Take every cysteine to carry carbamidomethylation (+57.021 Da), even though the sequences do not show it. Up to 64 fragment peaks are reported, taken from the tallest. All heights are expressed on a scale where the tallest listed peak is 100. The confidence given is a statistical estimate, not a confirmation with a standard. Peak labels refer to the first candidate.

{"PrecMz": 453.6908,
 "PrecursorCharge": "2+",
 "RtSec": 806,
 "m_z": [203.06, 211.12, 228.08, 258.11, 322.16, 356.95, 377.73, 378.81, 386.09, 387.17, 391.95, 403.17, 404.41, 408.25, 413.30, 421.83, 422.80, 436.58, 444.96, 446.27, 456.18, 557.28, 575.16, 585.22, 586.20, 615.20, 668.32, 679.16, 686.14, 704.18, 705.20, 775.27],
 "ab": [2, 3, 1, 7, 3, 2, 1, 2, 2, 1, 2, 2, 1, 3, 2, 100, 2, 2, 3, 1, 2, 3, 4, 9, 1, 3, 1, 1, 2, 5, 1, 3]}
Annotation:
403.17: y4
575.16: y6
775.27: y8
386.09: y4-NH3
557.28: y6-H2O
Best hit: MAEGDGNGR
Assignment confidence: 0.90
Modified residues: none
Calculated mass: 905.3661 Da
Cleavages seen: 3 of 8
Species: Bacillus subtilis
Order not fixed by the main ion series: A2-E3, G4-D5, G6-R9

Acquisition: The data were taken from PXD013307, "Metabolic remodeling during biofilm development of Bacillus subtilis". Sample origin: Bacillus subtilis subsp. subtilis NCIB 3610 = ATCC 6051 = DSM 10. The sample: strain: NCIB 3610; material: pellicle biofilm cells; time: 32 h. Peptides were produced with trypsin as the protease. Precursor fragmentation: HCD. Fragment m/z values are accurate only to about 0.5.